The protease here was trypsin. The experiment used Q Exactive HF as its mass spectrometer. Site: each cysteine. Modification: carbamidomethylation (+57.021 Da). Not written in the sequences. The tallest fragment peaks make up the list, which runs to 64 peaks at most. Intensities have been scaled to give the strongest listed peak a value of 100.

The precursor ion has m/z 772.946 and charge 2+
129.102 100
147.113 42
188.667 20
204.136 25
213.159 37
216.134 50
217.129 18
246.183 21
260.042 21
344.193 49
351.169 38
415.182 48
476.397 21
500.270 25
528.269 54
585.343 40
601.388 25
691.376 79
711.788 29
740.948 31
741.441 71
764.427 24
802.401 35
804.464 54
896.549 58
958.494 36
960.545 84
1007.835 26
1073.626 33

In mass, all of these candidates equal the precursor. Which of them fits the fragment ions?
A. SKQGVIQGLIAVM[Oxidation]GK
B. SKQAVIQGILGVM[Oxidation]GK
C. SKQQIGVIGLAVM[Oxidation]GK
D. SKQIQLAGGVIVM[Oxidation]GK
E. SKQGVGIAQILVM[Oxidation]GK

C, i.e. SKQQIGVIGLAVM[Oxidation]GK.

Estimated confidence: near certain
Labelled peaks:
129.102 → y1-H2O
960.545 → y10
691.376 → y7
804.464 → y8
216.134 → b2
344.193 → b3
147.113 → y1
585.343 → b5
351.169 → y3
213.159 → internal VI
1073.626 → y11
740.948 → parent-CH4SO^2+
204.136 → y2
764.427 → parent-NH3^2+